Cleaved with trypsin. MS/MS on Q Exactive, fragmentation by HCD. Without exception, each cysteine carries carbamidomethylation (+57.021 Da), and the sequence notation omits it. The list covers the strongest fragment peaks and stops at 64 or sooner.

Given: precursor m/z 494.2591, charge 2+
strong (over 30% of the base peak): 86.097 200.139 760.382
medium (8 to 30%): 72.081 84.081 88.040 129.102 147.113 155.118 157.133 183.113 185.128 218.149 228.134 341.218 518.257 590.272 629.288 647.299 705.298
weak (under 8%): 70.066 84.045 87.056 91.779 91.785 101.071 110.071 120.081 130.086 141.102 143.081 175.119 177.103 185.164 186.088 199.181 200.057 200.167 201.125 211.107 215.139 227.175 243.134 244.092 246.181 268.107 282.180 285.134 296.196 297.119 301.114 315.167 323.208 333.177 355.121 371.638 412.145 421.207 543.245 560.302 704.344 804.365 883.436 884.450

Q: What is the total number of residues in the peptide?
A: A total of 9 residues.

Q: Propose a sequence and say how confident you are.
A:
- NLLEGQDAK (0.99)

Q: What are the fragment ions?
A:
- 147.113: y(1)
- 218.149: y(2)
- 333.177: y(3)
- 518.257: y(5)
- 647.299: y(6)
- 760.382: y(7)
- 228.134: b(2)
- 341.218: b(3)
- 129.102: y(1)-H2O
- 130.086: y(1)-NH3
- 201.125: y(2)-NH3
- 315.167: y(3)-H2O
- 629.288: y(6)-H2O
- 211.107: b(2)-NH3
- 323.208: b(3)-H2O
- 87.056: a(1)
- 200.139: a(2)
- 186.088: internal GQ
- 199.181: internal LL-CO
- 215.139: internal LE-CO
- 227.175: internal LL
- 243.134: internal LE
- 244.092: internal QD
- 301.114: internal GQD
- 84.045: imm. E-H2O
- 84.081: imm. K-NH3
- 86.097: imm. L/I
- 88.040: imm. D
- 101.071: imm. Q

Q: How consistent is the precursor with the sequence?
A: The mass error is +0.4 ppm, as the calculated m/z is 494.2589.